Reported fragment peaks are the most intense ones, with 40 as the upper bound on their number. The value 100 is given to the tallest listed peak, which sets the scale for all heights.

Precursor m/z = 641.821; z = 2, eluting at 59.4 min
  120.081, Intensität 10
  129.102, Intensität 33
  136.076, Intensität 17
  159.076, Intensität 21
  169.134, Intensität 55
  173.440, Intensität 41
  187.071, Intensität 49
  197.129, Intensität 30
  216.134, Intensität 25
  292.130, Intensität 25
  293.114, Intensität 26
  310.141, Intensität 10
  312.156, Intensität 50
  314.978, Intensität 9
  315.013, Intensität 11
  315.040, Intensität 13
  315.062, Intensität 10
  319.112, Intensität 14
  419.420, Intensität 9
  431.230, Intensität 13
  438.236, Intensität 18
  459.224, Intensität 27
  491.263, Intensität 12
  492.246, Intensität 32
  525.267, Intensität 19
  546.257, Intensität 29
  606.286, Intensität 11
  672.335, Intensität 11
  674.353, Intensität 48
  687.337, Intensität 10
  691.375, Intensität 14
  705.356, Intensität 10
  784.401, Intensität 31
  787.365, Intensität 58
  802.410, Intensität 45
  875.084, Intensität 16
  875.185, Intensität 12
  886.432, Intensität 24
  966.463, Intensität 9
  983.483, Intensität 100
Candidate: GEIPVDFSKQY
Est. probability: 0.99
Competing matches: n/a
Mods: none | Molecular formula: C59H87N13O19 | Share of listed intensity explained: 70% | From protein: Transmembrane protein 19 (TMEM19, Q96HH6) | Protein positions: 157-167 | Protein's organism: Homo sapiens | Observed mass: 1281.627 Da
Interpreted peaks:
  310.14 y2 +QY
  438.24 y3 +K
  525.27 y4 +S
  672.34 y5 +F
  787.37 y6 +D
  886.43 y7 +V
  983.48 y8 +P
  492.25 y8²⁺
  187.07 b2 +GE
  292.13 y2-H2O
  293.11 y2-NH3
  966.46 y8-NH3
  159.08 a2
  169.13 PV-CO internal
  197.13 PV internal
  216.13 SK internal
  312.16 PVD internal
  459.22 PVDF internal
  491.26 FSKQ internal
  546.26 PVDFS internal
  674.35 PVDFSK internal
  120.08 immonium F
  136.08 immonium Y

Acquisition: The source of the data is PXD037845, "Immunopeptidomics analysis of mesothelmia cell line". Source organism: Homo sapiens. Proteolytic digestion was not part of the sample preparation. Spectra from Orbitrap Fusion.